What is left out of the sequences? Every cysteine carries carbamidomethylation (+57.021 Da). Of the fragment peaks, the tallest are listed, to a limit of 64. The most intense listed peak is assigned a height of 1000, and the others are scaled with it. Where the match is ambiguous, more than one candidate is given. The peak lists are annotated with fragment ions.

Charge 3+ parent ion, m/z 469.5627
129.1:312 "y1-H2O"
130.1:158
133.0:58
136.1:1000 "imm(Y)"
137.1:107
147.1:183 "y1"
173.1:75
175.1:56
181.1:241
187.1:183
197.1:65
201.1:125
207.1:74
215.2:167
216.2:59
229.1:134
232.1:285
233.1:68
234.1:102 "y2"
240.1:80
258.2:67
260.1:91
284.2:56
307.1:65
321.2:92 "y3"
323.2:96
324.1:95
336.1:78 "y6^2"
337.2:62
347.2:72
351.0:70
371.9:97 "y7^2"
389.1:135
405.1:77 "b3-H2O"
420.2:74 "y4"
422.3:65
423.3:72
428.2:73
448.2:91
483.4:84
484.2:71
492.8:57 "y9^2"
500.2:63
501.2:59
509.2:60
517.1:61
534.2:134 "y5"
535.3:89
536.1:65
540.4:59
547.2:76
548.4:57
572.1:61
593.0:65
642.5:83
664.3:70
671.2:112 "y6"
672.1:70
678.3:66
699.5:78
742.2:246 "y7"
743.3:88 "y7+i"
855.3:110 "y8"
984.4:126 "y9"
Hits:
- YCVEIAHNVSSK (confident)
Mods: only the fixed ones
Error: +0.2 ppm
Share of listed intensity explained: 40%
Bond coverage: 9 of 11

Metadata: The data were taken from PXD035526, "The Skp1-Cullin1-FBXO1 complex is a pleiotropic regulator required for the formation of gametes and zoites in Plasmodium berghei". This one is from Plasmodium berghei anka. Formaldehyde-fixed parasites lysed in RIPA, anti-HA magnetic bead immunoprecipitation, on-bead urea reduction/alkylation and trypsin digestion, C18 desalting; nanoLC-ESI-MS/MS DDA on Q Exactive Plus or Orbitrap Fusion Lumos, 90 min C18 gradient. Recorded for this sample: strain: ANKA; extract: anti-HA co-immunoprecipitation. Low-resolution MS/MS; allow 0.5 m/z on fragment masses.